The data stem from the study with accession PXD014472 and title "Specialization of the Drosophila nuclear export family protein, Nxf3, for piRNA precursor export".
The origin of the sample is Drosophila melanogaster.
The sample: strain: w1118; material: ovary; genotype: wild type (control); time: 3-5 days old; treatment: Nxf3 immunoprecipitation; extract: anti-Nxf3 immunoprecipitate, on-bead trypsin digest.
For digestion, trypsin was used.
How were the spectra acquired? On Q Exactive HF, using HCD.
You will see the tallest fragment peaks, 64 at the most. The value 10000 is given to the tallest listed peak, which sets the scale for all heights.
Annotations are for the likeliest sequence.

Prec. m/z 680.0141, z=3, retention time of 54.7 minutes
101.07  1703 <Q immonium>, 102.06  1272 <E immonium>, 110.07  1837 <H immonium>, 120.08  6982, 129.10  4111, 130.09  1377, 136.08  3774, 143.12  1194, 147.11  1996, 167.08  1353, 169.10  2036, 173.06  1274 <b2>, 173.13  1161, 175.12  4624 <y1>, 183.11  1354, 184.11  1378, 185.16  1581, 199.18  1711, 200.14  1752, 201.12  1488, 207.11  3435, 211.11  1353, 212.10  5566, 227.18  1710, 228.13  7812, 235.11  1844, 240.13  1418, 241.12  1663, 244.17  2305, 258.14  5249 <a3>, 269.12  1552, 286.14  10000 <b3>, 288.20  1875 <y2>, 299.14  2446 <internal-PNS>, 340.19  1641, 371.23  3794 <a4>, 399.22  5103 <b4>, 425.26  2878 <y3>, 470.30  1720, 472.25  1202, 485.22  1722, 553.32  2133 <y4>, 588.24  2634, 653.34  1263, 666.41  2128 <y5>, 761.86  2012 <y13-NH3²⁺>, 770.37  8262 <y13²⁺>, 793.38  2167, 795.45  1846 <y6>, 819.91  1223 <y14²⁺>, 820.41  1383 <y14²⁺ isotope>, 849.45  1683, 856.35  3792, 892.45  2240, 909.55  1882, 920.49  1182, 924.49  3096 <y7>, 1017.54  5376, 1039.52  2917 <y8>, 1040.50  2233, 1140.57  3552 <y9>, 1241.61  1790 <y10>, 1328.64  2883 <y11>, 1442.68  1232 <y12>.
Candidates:
1. N(deam)GLLVPNSTTDEELQHLR selected as M+1 | 0.90
Chemical formula: C86H141N25O32 | Matched intensity: 45% | Protein match: Eukaryotic translation initiation factor 6 (eIF6, P56538) | Position in protein: 68-85 | Order taken from the database: N1-G2